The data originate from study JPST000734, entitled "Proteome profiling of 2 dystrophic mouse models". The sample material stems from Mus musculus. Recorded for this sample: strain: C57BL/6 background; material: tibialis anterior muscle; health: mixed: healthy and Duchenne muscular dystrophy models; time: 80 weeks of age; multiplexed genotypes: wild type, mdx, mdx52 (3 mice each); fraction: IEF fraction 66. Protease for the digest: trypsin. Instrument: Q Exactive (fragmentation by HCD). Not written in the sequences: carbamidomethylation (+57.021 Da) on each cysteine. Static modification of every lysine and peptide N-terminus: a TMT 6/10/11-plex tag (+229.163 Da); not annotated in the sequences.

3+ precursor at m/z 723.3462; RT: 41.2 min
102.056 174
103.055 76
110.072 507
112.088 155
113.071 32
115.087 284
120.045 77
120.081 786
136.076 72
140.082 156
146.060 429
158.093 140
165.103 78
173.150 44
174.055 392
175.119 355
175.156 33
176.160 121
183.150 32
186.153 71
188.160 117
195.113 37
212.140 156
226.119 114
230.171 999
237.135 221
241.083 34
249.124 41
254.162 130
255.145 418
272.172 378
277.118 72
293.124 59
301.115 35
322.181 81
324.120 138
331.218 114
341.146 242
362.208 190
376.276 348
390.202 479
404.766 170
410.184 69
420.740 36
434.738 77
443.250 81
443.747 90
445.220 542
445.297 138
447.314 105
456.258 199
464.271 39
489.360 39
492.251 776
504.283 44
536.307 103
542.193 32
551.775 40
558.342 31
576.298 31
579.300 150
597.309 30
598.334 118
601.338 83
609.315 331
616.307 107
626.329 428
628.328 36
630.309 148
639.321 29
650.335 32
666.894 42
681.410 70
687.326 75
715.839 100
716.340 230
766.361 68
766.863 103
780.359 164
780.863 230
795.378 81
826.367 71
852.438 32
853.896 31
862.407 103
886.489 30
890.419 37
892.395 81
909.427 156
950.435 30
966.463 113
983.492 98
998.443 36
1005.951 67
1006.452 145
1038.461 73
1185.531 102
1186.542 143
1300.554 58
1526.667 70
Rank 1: CPRPQDFENGEFW[Trp->Kynurenin]PR
Chance of being right: 0.90
Modified residues: oxidation to kynurenine on W13 | Formula: C93[13C]4H139N26[15N]O28S | Theoretical neutral mass: 2167.0108 Da | Precursor mass error: +2.7 ppm | Share of listed intensity explained: 57% | Bonds covered: 12 of 14 | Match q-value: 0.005 | Neutral mass: 2167.017 Da
Matched peaks: 175.119: y1, 272.172: y2, 609.315: y4, 795.378: y6, 909.427: y7, 1038.461: y8, 1185.531: y9, 1300.554: y10, 390.202: b1, 322.181: b3++, 434.738: b5++, 983.492: b6, 492.251: b6++, 630.309: b8++, 687.326: b9++, 715.839: b10++, 780.359: b11++, 853.896: b12++, 158.093: y1-NH3, 254.162: y2-H2O, 255.145: y2-NH3, 445.220: y3-NH3, 892.395: y7-NH3, 626.329: b3-NH3, 966.463: b6-NH3, 362.208: a1, 226.119: internal-PQ, 249.124: internal-FE-CO, 277.118: internal-FE, 301.115: internal-ENG, 341.146: internal-PQD, 102.056: imm(E), 112.088: imm(R-NH3), 120.081: imm(F), 230.171: cleaved tag, 780.863: b11++ isotope, 1186.542: y9 isotope